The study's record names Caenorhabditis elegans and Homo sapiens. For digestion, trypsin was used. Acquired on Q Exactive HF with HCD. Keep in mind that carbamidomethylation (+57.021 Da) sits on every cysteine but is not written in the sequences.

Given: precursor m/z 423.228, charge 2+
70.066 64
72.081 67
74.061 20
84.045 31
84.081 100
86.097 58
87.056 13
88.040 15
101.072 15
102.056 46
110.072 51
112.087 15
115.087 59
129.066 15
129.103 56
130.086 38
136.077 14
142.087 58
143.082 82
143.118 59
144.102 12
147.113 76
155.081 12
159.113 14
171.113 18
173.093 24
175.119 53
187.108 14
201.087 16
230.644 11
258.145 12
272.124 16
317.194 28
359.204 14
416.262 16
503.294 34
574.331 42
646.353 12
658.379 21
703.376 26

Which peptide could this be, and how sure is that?
AAEASVAAR, probability 0.99

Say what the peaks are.
ion	m/z
imm(V)	72.081
imm(E-H2O)	84.045
imm(E)	102.056
imm(R-NH3)	112.087
a2+	115.087
b2+	143.082
y1+	175.119
int. ASV	258.145
b3+	272.124
y3+	317.194
y4+	416.262
y5+	503.294
y6+	574.331
y7+	703.376

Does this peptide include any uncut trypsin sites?
Zero missed sites.

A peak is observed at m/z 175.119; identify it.
m/z 175.119, ion y1+, the last residue (R), charge 1+.